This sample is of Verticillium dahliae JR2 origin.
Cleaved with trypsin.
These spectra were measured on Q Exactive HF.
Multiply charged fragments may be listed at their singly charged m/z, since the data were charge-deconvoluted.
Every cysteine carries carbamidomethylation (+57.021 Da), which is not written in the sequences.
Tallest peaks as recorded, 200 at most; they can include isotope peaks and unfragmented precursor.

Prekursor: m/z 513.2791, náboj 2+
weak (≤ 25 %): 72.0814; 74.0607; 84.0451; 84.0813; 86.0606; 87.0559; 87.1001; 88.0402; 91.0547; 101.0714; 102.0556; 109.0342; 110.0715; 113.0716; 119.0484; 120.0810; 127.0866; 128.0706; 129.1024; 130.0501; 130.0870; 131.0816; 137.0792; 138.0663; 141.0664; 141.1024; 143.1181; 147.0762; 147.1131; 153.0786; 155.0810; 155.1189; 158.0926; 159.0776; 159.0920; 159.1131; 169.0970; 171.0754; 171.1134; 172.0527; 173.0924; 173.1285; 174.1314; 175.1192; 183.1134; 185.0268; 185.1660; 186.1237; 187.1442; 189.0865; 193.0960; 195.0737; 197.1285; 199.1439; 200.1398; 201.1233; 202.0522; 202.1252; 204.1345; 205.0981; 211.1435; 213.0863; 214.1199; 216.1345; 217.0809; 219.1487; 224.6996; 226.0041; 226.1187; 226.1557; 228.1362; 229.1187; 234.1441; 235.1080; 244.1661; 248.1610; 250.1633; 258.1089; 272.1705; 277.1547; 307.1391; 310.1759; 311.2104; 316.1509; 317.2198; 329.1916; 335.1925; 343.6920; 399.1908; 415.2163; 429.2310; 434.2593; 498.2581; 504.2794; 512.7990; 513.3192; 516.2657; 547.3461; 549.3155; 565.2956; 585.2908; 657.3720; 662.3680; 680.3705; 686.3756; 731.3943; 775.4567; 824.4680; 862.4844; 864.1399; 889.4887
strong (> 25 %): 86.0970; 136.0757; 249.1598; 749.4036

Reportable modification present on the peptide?
Modifications to report: none.

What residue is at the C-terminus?
K = lysine.

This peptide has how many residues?
Residues: 9.

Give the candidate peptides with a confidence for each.
- YISDLVTSK, probability 99%

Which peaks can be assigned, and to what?
mz,ion
72.08,imm V
74.06,imm T
84.08,imm K-NH3
86.10,imm L/I
87.10,imm L/I M+1
88.04,imm D
129.10,y1-H2O
130.09,y1-NH3
136.08,imm Y
137.08,imm Y M+1
147.11,y1
171.08,internal-TS-H2O
173.13,internal-IS-CO
174.13,internal-IS-CO M+1
183.11,internal-IS-H2O
189.09,internal-TS
201.12,internal-IS
202.13,internal-IS M+1
216.13,y2-H2O
229.12,internal-DL
234.14,y2
249.16,a2
250.16,a2 M+1
277.15,b2
316.15,internal-ISD
335.19,y3
415.22,internal-SDLV
429.23,internal-ISDL
434.26,y4
504.28,precursor-H2O(2+)
547.35,y5
662.37,y6
731.39,y7-H2O
749.40,y7
862.48,y8

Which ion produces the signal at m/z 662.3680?
m/z 662.3680 is labelled y6, which refers to the last 6 residues (DLVTSK), charge 1+.

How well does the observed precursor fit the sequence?
Using the theoretical m/z of 513.2793, one obtains an error of -0.4 ppm.

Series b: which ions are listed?
b2.